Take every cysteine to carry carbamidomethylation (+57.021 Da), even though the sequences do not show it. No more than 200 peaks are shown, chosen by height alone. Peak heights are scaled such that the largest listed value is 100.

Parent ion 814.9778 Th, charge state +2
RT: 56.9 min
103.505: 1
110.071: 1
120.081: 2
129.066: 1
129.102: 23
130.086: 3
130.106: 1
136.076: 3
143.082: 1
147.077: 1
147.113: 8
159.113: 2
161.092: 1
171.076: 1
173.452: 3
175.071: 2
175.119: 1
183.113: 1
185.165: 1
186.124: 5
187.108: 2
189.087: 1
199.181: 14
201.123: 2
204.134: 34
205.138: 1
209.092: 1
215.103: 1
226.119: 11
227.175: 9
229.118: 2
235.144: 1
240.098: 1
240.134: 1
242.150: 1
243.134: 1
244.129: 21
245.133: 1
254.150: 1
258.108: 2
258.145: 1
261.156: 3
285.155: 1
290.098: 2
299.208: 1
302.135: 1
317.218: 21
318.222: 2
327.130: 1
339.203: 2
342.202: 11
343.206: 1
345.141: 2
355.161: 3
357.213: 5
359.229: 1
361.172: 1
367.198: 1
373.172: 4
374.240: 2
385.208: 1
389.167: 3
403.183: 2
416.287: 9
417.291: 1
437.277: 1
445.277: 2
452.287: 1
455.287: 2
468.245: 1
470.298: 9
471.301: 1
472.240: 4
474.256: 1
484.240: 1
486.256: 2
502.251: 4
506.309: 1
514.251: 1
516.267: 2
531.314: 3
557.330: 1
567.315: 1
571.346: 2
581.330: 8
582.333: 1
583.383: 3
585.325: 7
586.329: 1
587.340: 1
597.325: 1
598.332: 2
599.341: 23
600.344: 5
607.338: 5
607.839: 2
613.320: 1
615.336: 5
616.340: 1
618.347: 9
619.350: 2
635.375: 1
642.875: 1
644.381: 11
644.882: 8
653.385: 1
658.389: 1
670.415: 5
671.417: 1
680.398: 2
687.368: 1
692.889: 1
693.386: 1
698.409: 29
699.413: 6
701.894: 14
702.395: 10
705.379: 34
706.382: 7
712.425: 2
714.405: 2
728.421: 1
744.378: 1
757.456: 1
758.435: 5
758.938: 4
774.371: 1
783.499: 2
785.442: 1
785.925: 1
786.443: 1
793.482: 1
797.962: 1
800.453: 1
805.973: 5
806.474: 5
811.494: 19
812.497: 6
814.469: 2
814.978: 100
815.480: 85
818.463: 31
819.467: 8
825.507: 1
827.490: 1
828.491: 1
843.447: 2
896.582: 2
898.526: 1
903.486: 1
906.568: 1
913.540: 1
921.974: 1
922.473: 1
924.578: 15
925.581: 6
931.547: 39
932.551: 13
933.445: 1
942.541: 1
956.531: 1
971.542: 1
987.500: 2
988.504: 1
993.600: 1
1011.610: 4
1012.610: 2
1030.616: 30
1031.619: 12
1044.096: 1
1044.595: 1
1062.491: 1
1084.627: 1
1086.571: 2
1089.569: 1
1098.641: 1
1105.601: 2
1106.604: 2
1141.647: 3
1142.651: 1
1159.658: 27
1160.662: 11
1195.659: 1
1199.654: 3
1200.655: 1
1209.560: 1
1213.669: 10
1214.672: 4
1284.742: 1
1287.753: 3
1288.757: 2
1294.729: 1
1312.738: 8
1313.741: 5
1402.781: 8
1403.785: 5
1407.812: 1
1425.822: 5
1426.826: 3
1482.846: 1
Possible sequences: {"LLDKEVLLSSDVIGK": 0.99}
Formula: C73H129N17O24; Intensity explained: 87%; From protein: Phosphoglycerate kinase (pgk, A0AA86DXC1); Residues: 83-97
Assigned peaks: y1-H2O = 129.102, y1-NH3 = 130.086, y1-H2O M+1 = 130.106, int. SS-CO = 147.077, y1 = 147.113, int. SS = 175.071, int. LS-H2O = 183.113, y2-H2O = 186.124, y2-NH3 = 187.108, a2 = 199.181, int. LS = 201.123, y2 = 204.134, y2 M+1 = 205.138, int. DV = 215.103, b2 = 227.175, int. LD = 229.118, int. KE-H2O = 240.134, int. DK = 244.129, int. DK M+1 = 245.133, int. KE = 258.145, int. SSD = 290.098, y3-H2O = 299.208, int. SDV = 302.135, y3 = 317.218, y3 M+1 = 318.222, b3 = 342.202, b3 M+1 = 343.206, int. DKE-H2O = 355.161, int. LDK = 357.213, int. DKE = 373.172, int. DVIG = 385.208, int. SSDV = 389.167, int. LSSD = 403.183, y4 = 416.287, y4 M+1 = 417.291, b4-H2O = 452.287, int. EVLL = 455.287, b4 = 470.298, b4 M+1 = 471.301, int. DKEV = 472.240, int. LDKE = 486.256, b9²⁺ = 506.309, y5 = 531.314, a5 = 571.346, b5-H2O = 581.330, b5-H2O M+1 = 582.333, b11-H2O²⁺ = 598.332, b5 = 599.341, b5 M+1 = 600.344, b11²⁺ = 607.338, b11²⁺ M+1 = 607.839, y6 = 618.347, y6 M+1 = 619.350, y12-H2O²⁺ = 635.375, y12²⁺ = 644.381, y12²⁺ M+1 = 644.882, a6 = 670.415, a6 M+1 = 671.417, b6-H2O = 680.398, y7-H2O = 687.368, y13-H2O²⁺ = 692.889, y13-H2O²⁺ M+1 = 693.386, b6 = 698.409, b6 M+1 = 699.413, y13²⁺ = 701.894, y13²⁺ M+1 = 702.395, y7 = 705.379, y7 M+1 = 706.382, y14²⁺ = 758.435, y14²⁺ M+1 = 758.938, a7 = 783.499, b7-H2O = 793.482, y8-H2O = 800.453, prec-H2O²⁺ = 805.973, prec-H2O²⁺ M+1 = 806.474, b7 = 811.494, b7 M+1 = 812.497, prec²⁺ = 814.978, prec²⁺ M+1 = 815.480, y8 = 818.463, y8 M+1 = 819.467, a8 = 896.582, b8-H2O = 906.568, y9-H2O = 913.540, b8 = 924.578, b8 M+1 = 925.581, y9 = 931.547, y9 M+1 = 932.551, b9-H2O = 993.600, b9 = 1011.610, b9 M+1 = 1012.610, y10 = 1030.616, y10 M+1 = 1031.619, b10 = 1098.641, y11-H2O = 1141.647, y11-H2O M+1 = 1142.651, y11 = 1159.658, y11 M+1 = 1160.662, b11-H2O = 1195.659, b11 = 1213.669, b11 M+1 = 1214.672, a12 = 1284.742, y12 = 1287.753, y12 M+1 = 1288.757, b12-H2O = 1294.729, b12 = 1312.738, b12 M+1 = 1313.741, y13 = 1402.781, y13 M+1 = 1403.785, b13-H2O = 1407.812, b13 = 1425.822, b13 M+1 = 1426.826, b14 = 1482.846

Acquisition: Organisms in this study: Sulfurospirillum multivorans and Sulfurospirillum cavolei NBRC 109482. Conditions of this sample: material: cells; extract: crude extract, short SDS gel cleanup. Proteolysis: trypsin. Fragment spectra were generated by HCD and measured on Orbitrap Fusion.